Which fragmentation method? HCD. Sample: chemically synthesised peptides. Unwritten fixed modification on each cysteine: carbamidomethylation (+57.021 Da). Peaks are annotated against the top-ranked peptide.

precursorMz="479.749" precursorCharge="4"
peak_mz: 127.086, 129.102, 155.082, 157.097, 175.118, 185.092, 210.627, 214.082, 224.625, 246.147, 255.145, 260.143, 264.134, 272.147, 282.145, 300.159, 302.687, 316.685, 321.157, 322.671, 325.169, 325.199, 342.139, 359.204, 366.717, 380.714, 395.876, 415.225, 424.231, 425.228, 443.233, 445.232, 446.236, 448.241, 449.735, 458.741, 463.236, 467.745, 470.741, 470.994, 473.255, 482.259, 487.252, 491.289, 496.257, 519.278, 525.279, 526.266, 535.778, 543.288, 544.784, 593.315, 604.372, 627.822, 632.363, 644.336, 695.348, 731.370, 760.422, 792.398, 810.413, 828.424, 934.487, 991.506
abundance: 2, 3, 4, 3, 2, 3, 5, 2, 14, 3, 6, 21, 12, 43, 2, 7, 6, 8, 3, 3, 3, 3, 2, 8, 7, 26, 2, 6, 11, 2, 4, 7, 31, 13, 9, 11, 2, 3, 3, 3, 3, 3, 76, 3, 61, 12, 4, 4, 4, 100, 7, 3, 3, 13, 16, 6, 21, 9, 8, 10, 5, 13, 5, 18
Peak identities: y1 = 175.118, y3 = 359.204, y4 = 446.236, y5 = 543.288, y5^2 = 272.147, y6 = 644.336, y6^2 = 322.671, y7 = 731.370, y8 = 828.424, y9^2 = 463.236, b4 = 448.241, b4^2 = 224.625, b5 = 519.278, b5^2 = 260.143, b6 = 632.363, b6^2 = 316.685, b7 = 760.422, b7^2 = 380.714, b8^2 = 424.231, b9 = 934.487, b9^2 = 467.745, b10 = 991.506, b10^2 = 496.257, b11^2 = 544.784, b12^2 = 593.315, b12^3 = 395.876, y2-NH3 = 255.145, y5-H2O = 525.279, y5-NH3 = 526.266, y8-H2O = 810.413, b8-H2O^2 = 415.225, b9-H2O^2 = 458.741, b10-H2O^2 = 487.252, b11-H2O^2 = 535.778, b13-H2O^2 = 627.822, a6 = 604.372, int. GP-CO = 127.086, int. GP = 155.082, int. PS-CO = 157.097, int. PS = 185.092, int. PPS-H2O = 264.134, int. PPS = 282.145
Leading candidate: RGPHALQSSGPPSTPSSPR
Assignment confidence: 0.99
Other candidates: none close
Monoisotopic mass: 1914.9660 Da
Intensity explained: 84%
Observed mass: 1914.967 Da
Residues the ladder does not order: R1-H4, S17-P18